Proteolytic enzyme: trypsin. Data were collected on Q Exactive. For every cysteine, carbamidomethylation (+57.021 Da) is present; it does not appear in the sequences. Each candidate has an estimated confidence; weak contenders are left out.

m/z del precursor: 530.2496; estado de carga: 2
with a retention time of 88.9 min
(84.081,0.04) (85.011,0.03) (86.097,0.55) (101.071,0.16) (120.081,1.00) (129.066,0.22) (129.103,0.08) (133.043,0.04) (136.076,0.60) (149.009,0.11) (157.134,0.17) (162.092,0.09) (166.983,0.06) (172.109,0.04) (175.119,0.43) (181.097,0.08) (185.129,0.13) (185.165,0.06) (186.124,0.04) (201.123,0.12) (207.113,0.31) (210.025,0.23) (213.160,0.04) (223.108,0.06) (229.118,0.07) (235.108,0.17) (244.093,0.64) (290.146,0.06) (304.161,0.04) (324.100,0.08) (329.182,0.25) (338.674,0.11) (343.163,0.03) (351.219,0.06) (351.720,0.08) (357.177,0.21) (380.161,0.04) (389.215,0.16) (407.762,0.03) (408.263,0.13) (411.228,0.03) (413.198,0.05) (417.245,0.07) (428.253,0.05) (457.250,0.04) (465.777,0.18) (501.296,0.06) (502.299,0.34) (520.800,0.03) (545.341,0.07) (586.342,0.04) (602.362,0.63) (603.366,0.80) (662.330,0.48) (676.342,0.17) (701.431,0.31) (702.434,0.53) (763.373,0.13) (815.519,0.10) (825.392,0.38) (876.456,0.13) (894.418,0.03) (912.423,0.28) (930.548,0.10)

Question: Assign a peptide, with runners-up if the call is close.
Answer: FSYCLVDR
Probability: 0.99

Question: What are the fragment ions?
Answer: imm L/I 86.10 | imm F 120.08 | imm C(cam) 133.04 | imm Y 136.08 | y1 175.12 | internal LV-CO 185.17 | a2 207.11 | internal LV 213.16 | b2 235.11 | y2 290.15 | internal YC 324.10 | b3-H2O 380.16 | y3 389.22 | y6^2 413.20 | y4 502.30 | y5 662.33 | y6 825.39 | y7-H2O 894.42 | y7 912.42

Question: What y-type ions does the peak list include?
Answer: y1, y2, y3, y4, y5, y6 and y7.

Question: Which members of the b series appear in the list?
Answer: b2.

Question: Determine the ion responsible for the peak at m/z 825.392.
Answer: The peak at m/z 825.392 is assigned to y6, which represents the last 6 residues (YCLVDR), charge 1+.